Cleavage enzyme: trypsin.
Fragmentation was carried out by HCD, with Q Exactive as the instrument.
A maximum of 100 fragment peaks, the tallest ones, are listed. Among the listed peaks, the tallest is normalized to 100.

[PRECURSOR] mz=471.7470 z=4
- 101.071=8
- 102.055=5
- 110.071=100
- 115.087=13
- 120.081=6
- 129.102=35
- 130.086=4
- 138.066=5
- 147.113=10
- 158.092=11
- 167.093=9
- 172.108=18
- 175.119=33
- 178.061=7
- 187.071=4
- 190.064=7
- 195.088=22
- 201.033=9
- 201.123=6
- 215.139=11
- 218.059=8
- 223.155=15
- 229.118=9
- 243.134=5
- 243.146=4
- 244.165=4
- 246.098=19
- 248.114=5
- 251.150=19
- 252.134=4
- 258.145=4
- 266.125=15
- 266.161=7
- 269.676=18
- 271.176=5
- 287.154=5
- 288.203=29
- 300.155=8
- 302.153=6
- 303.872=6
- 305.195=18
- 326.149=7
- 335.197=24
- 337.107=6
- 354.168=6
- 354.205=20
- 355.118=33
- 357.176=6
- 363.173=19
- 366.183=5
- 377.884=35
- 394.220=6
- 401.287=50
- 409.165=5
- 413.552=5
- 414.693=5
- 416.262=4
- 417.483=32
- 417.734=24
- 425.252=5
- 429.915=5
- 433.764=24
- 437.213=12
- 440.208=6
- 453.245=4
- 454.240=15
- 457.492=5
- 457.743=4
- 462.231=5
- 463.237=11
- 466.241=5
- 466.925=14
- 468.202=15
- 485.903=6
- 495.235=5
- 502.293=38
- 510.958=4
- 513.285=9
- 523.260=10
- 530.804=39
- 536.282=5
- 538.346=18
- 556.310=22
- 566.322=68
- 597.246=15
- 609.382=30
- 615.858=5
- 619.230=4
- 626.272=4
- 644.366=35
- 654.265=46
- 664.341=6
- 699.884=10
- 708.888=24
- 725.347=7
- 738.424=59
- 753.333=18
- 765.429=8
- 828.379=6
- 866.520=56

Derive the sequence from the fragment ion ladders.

Precursor neutral mass is 1882.959 Da (m/z 471.7470, charge state 4+).

y ions: C-terminus first, starting mass water plus a proton (19.018):
y1 175.119: +156.101 = R
y2 288.203: +113.084 = L/I
y3 401.287: +113.084 = L/I
y4 538.346: +137.059 = H
y5 609.382: +71.036 = A
y6 738.424: +129.042 = E
y7 866.520: +128.096 = K
Delta (MH+ - last y): 1017.45 = a gap that this step does not resolve

b ions read from the N-terminal end; the starting point is a proton (1.007):
b2 218.059: +217.052 = a gap that could be C(+57.02) + G
b3 355.118: +137.059 = H
b4 468.202: +113.084 = L/I
b5 597.246: +129.044 = E
b6 654.265: +57.019 = G
b7 753.333: +99.068 = V

The complement of y 866.520 lies 265.12 from b 753.333: a gap that could be H + Q

What the steps support is [gap 217.052]HLEGV[gap 265.12]KEAHLLR; they leave the rest open. L = Leu or Ile.

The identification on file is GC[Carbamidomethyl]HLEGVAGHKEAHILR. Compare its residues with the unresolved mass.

Gap 217.052 -> GC[Carbamidomethyl] (217.052)
Gap 265.12 -> AGH (265.117)
Whole peptide: calculated 1882.958 Da, measured 1882.959.

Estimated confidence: 99%
Matched peaks:
mz,ion
175.12,y1
288.20,y2
401.29,y3
538.35,y4
269.68,y4^2
609.38,y5
305.20,y5^2
738.42,y6
866.52,y7
433.76,y7^2
502.29,y8^2
335.20,y8^3
530.80,y9^2
354.21,y9^3
566.32,y10^2
377.88,y10^3
615.86,y11^2
644.37,y12^2
429.92,y12^3
708.89,y13^2
765.43,y14^2
556.31,y15^3
417.48,y15^4
457.49,y16^4
218.06,b2
355.12,b3
178.06,b3^2
468.20,b4
597.25,b5
654.27,b6
753.33,b7
495.24,b14^3
158.09,y1-NH3
271.18,y2-NH3
425.25,y7-NH3^2
699.88,y13-H2O^2
337.11,b3-H2O
190.06,a2
440.21,a4
626.27,a6
167.09,internal GH-CO
187.07,internal EG
195.09,internal GH
215.14,internal LE-CO
223.16,internal HL-CO
243.13,internal LE
251.15,internal HL
258.15,internal KE
266.13,internal AGH
266.16,internal HK
300.16,internal LEG
357.18,internal EGVA
394.22,internal AGHK
437.21,internal HLEG
466.24,internal HKEA
102.06,imm(E)
110.07,imm(H)
417.73,y15^4+i
457.74,y16^4+i